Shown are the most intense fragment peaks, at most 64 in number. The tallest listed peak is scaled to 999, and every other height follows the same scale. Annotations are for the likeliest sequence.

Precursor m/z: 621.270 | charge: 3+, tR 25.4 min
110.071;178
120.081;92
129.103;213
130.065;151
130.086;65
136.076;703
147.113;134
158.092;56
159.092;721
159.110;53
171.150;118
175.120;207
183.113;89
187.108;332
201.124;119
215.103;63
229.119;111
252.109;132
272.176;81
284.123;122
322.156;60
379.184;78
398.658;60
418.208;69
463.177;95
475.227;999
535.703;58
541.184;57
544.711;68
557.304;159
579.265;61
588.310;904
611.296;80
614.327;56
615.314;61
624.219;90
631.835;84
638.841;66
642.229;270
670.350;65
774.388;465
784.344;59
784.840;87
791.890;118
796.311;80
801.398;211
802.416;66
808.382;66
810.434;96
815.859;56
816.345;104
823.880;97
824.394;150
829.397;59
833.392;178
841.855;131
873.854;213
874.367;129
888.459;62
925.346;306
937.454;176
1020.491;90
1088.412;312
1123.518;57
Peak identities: immonium H = 110.071, immonium Y = 136.076, y1-NH3 = 158.092, immonium W = 159.092, y1 = 175.120, b2 = 252.109, int PGE = 284.123, y6-NH3²⁺ = 379.184, b7²⁺ = 398.658, y3 = 418.208, b8²⁺ = 463.177, y4 = 475.227, b9-H2O²⁺ = 535.703, b4 = 541.184, b9²⁺ = 544.711, y5 = 588.310, b5-H2O = 624.219, b5 = 642.229, y6 = 774.388, b7 = 796.311, b8 = 925.346, y7 = 937.454, b9 = 1088.412, y9 = 1123.518
Proposed sequence: GH(cam)C(cam)ETPGEYWLGNER
Match probability: 0.50
Could also be: (cam)-GHC(cam)ETPGEYWLGNER (confidence 0.35)
Same sequence; the site is what is uncertain.

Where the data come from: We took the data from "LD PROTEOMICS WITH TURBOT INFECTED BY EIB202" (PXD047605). The sample was sourced from Scophthalmus maximus. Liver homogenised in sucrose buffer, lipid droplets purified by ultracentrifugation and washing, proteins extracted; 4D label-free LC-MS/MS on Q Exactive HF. Conditions of this sample: material: liver lipid droplets; time: 48 hours post-injection; treatment: PBS injection (control). Digestion: trypsin. For these measurements the instrument was Q Exactive HF and fragmentation was done by HCD.